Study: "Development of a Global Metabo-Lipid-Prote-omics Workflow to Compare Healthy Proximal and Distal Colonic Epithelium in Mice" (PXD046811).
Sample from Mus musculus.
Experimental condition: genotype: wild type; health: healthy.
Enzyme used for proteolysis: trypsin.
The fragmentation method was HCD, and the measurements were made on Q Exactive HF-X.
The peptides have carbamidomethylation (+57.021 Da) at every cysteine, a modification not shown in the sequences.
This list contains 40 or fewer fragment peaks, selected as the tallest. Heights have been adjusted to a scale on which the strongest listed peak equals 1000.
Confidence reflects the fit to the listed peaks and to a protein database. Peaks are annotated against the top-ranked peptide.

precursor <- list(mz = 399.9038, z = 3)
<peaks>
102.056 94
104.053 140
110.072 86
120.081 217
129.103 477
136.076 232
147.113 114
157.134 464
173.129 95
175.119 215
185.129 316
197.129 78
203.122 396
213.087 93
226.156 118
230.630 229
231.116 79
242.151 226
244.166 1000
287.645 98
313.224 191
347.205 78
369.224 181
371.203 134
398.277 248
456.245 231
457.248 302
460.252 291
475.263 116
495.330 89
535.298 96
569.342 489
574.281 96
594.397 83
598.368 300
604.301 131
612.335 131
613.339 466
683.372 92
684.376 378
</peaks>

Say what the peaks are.
175.119: y1 +R | 347.205: y3 +AT | 475.263: y4 +Q | 604.301: y5 +E | 535.298: y10++ | 398.277: b4 | 495.330: b5 +P | 594.397: b6 +V | 457.248: y4-H2O | 102.056: imm. E

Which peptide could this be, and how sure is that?
KGLVPVEQATR [99%]
Probable co-eluting peptide: LAGVPDPK (2+), giving 147.113: y1 | 185.129: b2 | 242.151: b3 | 244.166: y2 | 456.245: y4 | 612.335: y6 | 683.372: y7